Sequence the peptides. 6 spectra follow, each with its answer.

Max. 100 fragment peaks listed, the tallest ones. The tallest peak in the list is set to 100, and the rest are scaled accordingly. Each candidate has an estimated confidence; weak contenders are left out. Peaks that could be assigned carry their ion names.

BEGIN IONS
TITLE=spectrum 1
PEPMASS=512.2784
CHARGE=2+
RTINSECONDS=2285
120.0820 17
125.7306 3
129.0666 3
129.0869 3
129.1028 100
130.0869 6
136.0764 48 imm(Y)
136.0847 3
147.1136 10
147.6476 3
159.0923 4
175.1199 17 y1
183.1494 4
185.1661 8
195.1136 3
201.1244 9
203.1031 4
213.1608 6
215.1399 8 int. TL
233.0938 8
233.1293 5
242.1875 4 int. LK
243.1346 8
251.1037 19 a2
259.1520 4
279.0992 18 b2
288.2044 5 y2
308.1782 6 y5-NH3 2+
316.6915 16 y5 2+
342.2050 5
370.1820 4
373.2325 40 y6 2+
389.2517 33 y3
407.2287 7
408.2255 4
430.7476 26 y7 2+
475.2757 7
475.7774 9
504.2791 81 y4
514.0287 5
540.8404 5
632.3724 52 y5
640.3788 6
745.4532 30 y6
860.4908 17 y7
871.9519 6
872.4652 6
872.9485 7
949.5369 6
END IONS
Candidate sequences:
1) YDLKDTLR | high

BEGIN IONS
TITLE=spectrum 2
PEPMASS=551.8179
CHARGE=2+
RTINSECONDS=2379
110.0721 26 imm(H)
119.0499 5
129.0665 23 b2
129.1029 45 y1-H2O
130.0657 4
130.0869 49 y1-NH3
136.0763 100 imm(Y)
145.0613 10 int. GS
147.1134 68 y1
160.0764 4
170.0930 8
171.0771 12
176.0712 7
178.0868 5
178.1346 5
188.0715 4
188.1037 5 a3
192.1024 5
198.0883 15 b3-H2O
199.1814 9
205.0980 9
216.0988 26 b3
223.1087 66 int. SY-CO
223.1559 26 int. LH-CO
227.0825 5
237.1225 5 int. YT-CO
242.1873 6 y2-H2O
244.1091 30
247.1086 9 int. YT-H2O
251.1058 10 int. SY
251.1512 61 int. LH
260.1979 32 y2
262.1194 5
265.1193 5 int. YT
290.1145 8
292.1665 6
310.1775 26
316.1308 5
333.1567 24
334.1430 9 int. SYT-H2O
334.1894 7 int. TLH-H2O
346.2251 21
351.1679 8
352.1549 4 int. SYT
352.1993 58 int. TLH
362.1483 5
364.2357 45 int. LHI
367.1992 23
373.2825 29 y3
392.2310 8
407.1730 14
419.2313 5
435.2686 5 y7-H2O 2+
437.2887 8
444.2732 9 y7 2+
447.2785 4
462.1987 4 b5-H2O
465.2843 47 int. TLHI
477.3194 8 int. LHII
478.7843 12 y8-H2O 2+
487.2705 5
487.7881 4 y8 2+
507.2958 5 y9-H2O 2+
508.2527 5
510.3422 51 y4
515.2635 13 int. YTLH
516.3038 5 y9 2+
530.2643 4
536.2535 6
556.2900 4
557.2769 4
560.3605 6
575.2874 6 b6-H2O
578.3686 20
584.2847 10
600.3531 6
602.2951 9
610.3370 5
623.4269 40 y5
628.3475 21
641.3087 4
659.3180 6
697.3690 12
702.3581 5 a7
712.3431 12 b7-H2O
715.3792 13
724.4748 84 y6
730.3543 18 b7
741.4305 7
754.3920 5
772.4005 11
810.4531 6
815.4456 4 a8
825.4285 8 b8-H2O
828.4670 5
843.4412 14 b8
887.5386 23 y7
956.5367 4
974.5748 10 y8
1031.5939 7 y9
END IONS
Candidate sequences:
1) AGSYTLHIIK | high

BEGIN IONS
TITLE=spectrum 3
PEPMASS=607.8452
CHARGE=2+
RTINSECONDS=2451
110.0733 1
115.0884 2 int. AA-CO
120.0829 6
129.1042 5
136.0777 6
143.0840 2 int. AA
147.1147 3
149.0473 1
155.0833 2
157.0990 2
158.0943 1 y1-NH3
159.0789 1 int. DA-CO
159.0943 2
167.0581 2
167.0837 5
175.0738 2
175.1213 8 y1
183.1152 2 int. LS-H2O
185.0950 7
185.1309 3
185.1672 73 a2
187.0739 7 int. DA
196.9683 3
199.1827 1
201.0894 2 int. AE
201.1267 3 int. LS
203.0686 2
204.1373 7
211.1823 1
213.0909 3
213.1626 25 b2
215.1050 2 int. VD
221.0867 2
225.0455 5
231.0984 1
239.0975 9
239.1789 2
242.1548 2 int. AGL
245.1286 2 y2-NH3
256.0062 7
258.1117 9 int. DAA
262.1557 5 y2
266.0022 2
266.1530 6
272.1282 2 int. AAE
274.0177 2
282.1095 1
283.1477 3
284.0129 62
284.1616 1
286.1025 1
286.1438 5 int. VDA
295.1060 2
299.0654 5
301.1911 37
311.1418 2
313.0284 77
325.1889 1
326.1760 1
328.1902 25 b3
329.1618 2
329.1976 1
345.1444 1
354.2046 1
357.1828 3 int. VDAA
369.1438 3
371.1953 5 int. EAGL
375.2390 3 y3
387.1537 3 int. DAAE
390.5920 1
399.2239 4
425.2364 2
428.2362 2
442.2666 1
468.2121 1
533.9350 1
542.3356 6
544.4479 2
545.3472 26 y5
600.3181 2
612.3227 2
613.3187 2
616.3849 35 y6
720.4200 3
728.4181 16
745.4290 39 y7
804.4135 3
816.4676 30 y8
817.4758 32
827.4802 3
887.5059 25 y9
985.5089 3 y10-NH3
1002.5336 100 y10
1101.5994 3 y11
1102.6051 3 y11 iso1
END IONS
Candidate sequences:
1) LVDAAEAGLLSR | high

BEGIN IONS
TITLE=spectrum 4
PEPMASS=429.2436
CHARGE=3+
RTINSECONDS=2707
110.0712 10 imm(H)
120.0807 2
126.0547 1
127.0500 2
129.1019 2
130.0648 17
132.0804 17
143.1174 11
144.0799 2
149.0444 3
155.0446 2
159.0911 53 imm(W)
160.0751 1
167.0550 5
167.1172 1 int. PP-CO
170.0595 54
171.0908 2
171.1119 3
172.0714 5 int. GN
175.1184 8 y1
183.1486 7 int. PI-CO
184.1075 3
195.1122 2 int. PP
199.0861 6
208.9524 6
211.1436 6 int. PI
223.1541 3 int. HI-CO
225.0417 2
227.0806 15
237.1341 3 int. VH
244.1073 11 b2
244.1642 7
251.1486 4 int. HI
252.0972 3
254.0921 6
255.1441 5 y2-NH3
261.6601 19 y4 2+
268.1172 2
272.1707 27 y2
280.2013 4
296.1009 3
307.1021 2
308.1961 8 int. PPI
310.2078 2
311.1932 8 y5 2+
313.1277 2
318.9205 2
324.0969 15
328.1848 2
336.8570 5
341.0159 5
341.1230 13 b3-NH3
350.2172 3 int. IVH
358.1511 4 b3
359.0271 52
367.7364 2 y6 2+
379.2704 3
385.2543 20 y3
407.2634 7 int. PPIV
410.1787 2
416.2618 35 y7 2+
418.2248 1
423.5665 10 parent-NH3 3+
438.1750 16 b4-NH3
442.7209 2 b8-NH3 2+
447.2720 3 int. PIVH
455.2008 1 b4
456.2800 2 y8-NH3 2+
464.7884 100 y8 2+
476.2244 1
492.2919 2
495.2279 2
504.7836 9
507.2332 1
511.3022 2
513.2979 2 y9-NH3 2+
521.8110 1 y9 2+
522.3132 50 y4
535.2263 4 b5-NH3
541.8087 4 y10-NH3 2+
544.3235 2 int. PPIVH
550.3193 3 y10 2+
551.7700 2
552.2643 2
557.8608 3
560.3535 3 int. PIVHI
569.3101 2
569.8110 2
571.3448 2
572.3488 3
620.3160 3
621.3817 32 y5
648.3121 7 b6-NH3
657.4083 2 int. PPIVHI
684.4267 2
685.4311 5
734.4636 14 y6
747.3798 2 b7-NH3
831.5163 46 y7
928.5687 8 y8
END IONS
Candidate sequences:
1) WGNPPIVHIPR | high

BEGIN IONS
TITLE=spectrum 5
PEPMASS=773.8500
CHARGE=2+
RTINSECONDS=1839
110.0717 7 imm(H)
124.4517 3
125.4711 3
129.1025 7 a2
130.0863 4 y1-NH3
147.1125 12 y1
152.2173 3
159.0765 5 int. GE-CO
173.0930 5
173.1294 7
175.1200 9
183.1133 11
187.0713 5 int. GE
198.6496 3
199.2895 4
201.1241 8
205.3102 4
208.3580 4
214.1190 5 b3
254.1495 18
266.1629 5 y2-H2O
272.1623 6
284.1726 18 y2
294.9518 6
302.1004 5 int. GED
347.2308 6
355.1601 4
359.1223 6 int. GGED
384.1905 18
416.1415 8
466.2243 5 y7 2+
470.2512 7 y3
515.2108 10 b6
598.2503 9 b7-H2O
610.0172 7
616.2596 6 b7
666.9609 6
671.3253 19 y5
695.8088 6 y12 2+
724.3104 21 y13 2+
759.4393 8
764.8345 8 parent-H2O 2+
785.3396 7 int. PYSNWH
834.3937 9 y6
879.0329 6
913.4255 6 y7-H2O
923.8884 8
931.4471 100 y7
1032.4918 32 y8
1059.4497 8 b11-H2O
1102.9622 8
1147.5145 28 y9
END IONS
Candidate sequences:
1) VGGGEDTPYSNWHK | high

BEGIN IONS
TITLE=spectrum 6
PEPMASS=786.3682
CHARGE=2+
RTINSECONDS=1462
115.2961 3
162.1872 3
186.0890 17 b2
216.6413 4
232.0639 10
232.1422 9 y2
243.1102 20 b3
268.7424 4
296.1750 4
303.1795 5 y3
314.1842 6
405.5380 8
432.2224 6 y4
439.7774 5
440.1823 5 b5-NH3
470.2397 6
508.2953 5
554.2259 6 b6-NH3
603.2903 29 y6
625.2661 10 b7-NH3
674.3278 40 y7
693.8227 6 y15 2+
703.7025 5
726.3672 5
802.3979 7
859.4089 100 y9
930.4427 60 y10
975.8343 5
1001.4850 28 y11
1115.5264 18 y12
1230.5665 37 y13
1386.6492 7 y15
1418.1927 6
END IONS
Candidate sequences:
1) GQGVDNAAGQAGNEAGR | high

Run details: Species: Homo sapiens. Fragmentation was carried out by HCD.